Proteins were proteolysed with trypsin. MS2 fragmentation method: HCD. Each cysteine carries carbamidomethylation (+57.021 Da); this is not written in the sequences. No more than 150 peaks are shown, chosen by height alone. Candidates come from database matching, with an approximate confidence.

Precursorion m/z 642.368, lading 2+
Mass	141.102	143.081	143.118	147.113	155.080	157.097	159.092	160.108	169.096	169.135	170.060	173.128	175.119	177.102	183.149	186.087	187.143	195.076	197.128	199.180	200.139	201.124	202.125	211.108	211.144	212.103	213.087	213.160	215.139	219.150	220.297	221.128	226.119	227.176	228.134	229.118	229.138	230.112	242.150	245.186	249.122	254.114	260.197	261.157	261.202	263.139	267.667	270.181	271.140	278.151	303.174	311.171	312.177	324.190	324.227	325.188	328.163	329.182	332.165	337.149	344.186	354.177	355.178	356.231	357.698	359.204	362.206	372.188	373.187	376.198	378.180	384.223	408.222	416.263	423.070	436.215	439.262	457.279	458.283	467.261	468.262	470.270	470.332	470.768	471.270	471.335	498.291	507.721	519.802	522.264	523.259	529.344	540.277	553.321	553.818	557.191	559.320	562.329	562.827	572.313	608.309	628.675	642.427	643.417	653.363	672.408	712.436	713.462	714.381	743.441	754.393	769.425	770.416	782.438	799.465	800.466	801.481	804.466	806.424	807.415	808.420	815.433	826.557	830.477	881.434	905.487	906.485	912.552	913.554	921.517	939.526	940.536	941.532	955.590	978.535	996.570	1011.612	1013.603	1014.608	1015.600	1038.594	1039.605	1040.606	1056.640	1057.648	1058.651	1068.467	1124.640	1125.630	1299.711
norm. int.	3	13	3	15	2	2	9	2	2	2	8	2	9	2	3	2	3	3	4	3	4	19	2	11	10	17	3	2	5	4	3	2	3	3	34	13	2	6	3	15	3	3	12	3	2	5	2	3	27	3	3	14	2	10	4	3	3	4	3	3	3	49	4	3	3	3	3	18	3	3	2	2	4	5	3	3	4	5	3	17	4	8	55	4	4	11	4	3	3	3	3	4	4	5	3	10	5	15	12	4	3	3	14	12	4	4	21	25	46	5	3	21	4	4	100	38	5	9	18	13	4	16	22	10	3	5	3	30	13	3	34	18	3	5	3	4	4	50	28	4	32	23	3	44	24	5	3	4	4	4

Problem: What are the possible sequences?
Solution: [+43.0058]-VQTLSNQPLLK
Assignment confidence: firm, 99%

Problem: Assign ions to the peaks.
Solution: b1+ = 143.081, y1+ = 147.113, b2-NH3+ = 254.114, y2+ = 260.197, y2+ isotope = 261.202, b2+ = 271.140, internal PLL = 324.227, b3-H2O+ = 354.177, b3-H2O+ isotope = 355.178, b3+ = 372.188, b4-H2O+ = 467.261, b4-H2O+ isotope = 468.262, y4+ = 470.332, y4+ isotope = 471.335, y10-H2O++ = 562.329, y10-H2O++ isotope = 562.827, y6+ = 712.436, y7-NH3+ = 782.438, y7+ = 799.465, y7+ isotope = 800.466, y8+ = 912.552, y8+ isotope = 913.554, y9-NH3+ = 996.570, y9+ = 1013.603, y9+ isotope = 1014.608, y10-NH3+ = 1124.640

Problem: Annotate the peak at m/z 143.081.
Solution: That peak, m/z 143.081, is b1+: the first residue (V), charge 1+.

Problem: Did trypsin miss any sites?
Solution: Missed cleavages: none.